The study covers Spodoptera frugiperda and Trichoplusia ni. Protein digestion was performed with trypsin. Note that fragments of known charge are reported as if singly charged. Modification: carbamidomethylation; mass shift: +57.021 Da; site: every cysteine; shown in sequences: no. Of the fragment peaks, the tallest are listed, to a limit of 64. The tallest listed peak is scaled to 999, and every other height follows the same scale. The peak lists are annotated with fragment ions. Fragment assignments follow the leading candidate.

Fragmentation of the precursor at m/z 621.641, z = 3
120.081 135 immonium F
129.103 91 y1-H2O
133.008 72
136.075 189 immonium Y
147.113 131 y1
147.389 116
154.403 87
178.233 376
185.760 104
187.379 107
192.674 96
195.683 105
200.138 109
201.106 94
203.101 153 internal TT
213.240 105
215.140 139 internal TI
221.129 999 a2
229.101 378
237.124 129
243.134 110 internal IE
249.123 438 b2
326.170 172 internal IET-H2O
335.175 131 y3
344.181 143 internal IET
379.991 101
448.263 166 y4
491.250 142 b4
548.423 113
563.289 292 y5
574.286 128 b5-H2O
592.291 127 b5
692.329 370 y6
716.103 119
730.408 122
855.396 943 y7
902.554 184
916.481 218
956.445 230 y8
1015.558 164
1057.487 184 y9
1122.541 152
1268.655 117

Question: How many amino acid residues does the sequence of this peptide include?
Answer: Peptide length = 16 residues.

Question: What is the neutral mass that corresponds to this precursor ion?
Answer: By the relation M = (m/z − 1.00728) × 3, M is 1861.901 Da.

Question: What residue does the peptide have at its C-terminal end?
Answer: Lysine, written K.

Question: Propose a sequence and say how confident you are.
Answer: TFIETITTTYEDLGMK
Reliability: secure, 99%

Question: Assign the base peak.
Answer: The ion a2 accounts for m/z 221.129: the first 2 residues (TF), charge 1+, minus CO.

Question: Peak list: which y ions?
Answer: y1, y3, y4, y5, y6, y7, y8 and y9.